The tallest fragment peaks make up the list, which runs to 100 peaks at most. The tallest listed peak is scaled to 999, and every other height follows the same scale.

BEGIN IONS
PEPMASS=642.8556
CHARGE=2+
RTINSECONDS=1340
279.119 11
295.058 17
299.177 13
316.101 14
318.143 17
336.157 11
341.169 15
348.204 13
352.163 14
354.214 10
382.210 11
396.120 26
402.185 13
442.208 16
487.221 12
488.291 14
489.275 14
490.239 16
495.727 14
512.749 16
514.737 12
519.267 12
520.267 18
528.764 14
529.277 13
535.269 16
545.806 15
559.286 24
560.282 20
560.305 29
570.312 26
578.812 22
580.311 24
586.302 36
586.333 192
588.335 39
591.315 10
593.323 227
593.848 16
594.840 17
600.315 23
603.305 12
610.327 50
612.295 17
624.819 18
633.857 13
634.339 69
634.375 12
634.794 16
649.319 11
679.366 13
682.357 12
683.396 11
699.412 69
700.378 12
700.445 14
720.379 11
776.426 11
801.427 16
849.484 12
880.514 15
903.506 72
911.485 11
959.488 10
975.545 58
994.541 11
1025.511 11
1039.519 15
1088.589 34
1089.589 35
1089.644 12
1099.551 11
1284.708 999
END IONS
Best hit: VPNAGFIPADRK
Conf.: confident, 99%
Runners-up: none close
Chemical formula: C58H93N17O16 | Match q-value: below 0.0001 | Residues the ladder does not order: N3-A4, G5-F6, A9-K12
Annotated peaks:
489.275 → y4
586.333 → y5
699.412 → y6
903.506 → y8
1088.589 → y10
593.323 → y11 2+
382.210 → b4
586.302 → b6
682.357 → b7-NH3
354.214 → a4
633.857 → precursor-H2O 2+
634.339 → precursor-NH3 2+
1284.708 → precursor
600.315 → PNAGFI internal
1089.589 → y10 iso1

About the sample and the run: The origin of the sample is Brucella abortus. Sample details: material: cell lysate; extract: Strep-tag affinity pull-down of MpcA (MagStrep XT beads). Cleaved with trypsin. Data were collected on timsTOF Pro.